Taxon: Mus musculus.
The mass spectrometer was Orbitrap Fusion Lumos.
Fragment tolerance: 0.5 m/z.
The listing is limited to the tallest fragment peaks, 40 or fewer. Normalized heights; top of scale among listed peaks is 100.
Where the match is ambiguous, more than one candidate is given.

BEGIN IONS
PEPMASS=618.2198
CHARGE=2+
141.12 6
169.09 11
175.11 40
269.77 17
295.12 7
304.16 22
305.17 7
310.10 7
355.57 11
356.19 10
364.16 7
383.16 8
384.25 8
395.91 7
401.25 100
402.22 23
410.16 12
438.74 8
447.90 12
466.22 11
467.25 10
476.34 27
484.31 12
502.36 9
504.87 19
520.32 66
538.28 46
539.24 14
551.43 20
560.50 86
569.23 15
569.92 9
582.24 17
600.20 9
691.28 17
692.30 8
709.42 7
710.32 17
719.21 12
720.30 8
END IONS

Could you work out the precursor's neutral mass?
With 1.00728 as the proton mass, (m/z − 1.00728) × 2 = 1234.425 Da.

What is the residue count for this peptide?
Residues: 11.

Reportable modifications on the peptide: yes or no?
Yes. To report: phosphorylation on S4.

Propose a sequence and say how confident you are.
EGGS[Phospho]DGDHPER (firm)

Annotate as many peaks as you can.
{"b2-H2O": 169.09, "y1": 175.11, "y2": 304.16, "y3": 401.25, "y3 13C": 402.22, "y8-H3PO4++": 447.90, "y9-H3PO4++": 476.34, "y10-H3PO4++": 504.87, "y4": 538.28, "y4 13C": 539.24, "precursor-H3PO4++": 569.23, "b7-H3PO4": 600.20, "y6": 710.32}

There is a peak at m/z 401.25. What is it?
At m/z 401.25 the ion is y3, which denotes the last 3 residues (PER), charge 1+.

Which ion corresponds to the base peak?
That's y3 at m/z 401.25, in other words the last 3 residues (PER), charge 1+.